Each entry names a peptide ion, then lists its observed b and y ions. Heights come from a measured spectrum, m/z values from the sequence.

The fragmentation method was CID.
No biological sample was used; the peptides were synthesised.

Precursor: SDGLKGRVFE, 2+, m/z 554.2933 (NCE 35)
203.066 = 3 b2
251.137 = 1 b5^2
260.088 = 13 b3
295.129 = 6 y2
304.164 = 1 y5^2
357.698 = 4 b7^2
368.211 = 16 y6^2
373.172 = 6 b4
394.197 = 1 y3
407.233 = 10 b8^2
424.753 = 6 y7^2
453.264 = 100 y8^2
480.767 = 19 b9^2
501.267 = 5 b5
510.777 = 9 y9^2
550.298 = 1 y4
558.288 = 1 b6
607.320 = 63 y5
714.389 = 3 b7
735.415 = 43 y6
813.458 = 5 b8
848.499 = 3 y7
905.520 = 4 y8
960.526 = 4 b9
1020.547 = 1 y9

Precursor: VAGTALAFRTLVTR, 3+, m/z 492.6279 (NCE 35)
171.113 = 22 b2
175.119 = 1 y1
188.121 = 1 y3^2
228.134 = 2 b3
276.167 = 1 y2
295.187 = 1 y5^2
329.182 = 5 b4
373.238 = 2 y6^2
375.235 = 7 y3
400.219 = 4 b5
444.259 = 6 b9^2
446.772 = 9 y7^2
482.290 = 8 y8^2
488.319 = 1 y4
513.303 = 2 b6
551.324 = 3 b11^2
574.351 = 19 y10^2
584.340 = 1 b7
589.367 = 4 y5
600.859 = 3 b12^2
624.875 = 10 y11^2
688.904 = 100 y13^2
731.409 = 1 b8
745.468 = 1 y6
887.510 = 1 b9
892.536 = 1 y7
988.557 = 1 b10
1101.641 = 1 b11
1248.742 = 1 y11

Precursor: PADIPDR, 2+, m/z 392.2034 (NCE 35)
169.097 = 27 b2
175.119 = 51 y1
250.645 = 1 y4^2
284.124 = 46 b3
290.146 = 2 y2
308.158 = 1 y5^2
343.677 = 1 y6^2
387.199 = 20 y3
397.208 = 17 b4
494.261 = 1 b5
500.283 = 28 y4
609.288 = 17 b6
615.310 = 100 y5
686.347 = 34 y6